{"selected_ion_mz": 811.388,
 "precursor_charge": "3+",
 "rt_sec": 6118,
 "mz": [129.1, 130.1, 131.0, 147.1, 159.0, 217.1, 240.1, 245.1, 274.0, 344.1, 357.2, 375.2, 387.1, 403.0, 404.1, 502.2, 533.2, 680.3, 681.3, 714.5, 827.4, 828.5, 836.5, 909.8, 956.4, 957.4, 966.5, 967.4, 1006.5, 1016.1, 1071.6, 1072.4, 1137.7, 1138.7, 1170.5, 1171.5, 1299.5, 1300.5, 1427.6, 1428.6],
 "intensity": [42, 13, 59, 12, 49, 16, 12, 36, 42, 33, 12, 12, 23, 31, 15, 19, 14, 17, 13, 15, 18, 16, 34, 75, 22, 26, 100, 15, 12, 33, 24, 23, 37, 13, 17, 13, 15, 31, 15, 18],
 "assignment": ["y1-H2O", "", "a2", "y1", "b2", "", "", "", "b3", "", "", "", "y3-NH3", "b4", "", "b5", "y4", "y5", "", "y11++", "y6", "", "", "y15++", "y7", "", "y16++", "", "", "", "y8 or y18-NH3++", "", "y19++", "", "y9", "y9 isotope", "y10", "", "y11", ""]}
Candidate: SADEVLFSGVKEVDEFFEQEK
Match probability: 0.99
Mods: none
Formula: C109H162N24O39
Bonds covered: 13 of 20
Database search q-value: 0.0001
Protein's organism: Xenopus laevis
Precursor neutral mass: 2431.142 Da

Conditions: Biological source: Xenopus laevis. Recorded for this sample: material: egg extract; extract: biotinylated H3.3 N-terminal tail peptide pull-down, streptavidin beads. Digestion was done with trypsin. The instrument was Orbitrap Fusion, and the fragmentation method was HCD. Fragment masses are of low resolution, good to about 0.5 m/z.